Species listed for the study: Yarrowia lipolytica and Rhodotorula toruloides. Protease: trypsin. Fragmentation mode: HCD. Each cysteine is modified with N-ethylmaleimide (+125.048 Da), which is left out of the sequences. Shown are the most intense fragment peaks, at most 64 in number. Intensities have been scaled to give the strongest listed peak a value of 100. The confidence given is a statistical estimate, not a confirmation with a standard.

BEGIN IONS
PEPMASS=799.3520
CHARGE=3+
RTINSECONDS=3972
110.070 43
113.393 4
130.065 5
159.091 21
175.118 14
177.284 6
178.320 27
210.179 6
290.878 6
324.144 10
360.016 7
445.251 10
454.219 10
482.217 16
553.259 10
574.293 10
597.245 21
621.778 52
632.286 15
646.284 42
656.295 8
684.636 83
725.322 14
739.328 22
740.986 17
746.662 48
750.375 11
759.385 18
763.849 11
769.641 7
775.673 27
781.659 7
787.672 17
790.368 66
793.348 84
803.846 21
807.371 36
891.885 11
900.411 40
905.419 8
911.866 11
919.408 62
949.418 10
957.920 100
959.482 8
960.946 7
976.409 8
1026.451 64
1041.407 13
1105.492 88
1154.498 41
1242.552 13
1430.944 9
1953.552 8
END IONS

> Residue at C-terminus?
That is arginine (R).

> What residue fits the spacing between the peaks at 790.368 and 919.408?
The residue mass of glutamate (E) is 129.043, which matches the gap of 129.040.

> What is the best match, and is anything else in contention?
ASWHDWSGNLHWESEEAAQR
Posterior probability: 0.99
Competing matches: nothing close

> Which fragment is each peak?
110.070: imm. H
159.091: imm. W
175.118: y1
324.144: internal-WH
445.251: y4
454.219: a4
482.217: b4
574.293: y5
597.245: b5
621.778: y10²⁺
646.284: b11²⁺
684.636: y17³⁺
739.328: b12²⁺
746.662: y18³⁺
763.849: y13²⁺
775.673: y19³⁺
790.368: y7
793.348: prec-H2O³⁺
803.846: b13²⁺
807.371: y14²⁺
891.885: y15-NH3²⁺
900.411: y15²⁺
919.408: y8
949.418: y16-NH3²⁺
957.920: y16²⁺
976.409: b16²⁺
1026.451: y17²⁺
1041.407: b9
1105.492: y9
1154.498: b10
1242.552: y10